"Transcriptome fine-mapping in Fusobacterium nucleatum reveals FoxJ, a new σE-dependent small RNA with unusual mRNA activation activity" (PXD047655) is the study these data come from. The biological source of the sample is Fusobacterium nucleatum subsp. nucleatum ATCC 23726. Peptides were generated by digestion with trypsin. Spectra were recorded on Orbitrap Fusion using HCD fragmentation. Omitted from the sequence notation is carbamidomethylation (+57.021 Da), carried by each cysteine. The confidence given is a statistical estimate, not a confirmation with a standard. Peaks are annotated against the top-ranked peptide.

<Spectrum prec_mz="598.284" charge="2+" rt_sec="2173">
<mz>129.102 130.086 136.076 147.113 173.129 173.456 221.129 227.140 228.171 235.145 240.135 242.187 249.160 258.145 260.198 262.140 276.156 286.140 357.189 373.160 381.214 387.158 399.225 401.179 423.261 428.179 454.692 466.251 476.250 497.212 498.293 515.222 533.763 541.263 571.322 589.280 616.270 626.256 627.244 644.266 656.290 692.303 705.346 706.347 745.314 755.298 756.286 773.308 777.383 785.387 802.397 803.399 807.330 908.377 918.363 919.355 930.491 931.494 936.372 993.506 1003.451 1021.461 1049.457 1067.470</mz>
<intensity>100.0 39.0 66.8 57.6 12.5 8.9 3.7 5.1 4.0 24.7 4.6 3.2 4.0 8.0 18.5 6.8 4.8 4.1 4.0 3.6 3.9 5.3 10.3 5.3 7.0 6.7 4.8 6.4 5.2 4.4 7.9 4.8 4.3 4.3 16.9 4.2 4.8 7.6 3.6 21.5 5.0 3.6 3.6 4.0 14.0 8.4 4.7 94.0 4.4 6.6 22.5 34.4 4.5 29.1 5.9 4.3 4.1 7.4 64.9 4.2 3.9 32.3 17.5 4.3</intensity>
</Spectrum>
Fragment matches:
mz,ion
147.113,y1 +K
260.198,y2 +L
423.261,y3 +Y
476.250,y7++
533.763,y8++ +D
401.179,b3 +EDR
515.222,b4 +N
644.266,b5 +E
773.308,b6 +E
387.158,b6++
936.372,b7 +Y
1049.457,b8 +L
129.102,y1-H2O
130.086,y1-NH3
242.187,y2-H2O
777.383,y6-H2O
497.212,b4-H2O
626.256,b5-H2O
627.244,b5-NH3
755.298,b6-H2O
756.286,b6-NH3
918.363,b7-H2O
616.270,a5
745.314,a6
908.377,a7
1021.461,a8
589.280,p-H2O++
136.076,immonium Y
Best match: EDRNEEYLK
Probability: 0.99
Mods: none; Formula: C50H78N14O20; Theoretical neutral mass: 1194.5517 Da; Intensity explained: 70%; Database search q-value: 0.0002; Protein's organism: Fusobacterium nucleatum
Looks chimeric with: YVKPSENLDK, charge 2, m/z 596.81; its peaks: y2 262.140, y6 705.346, y7 802.397, y8 930.491, b8 931.494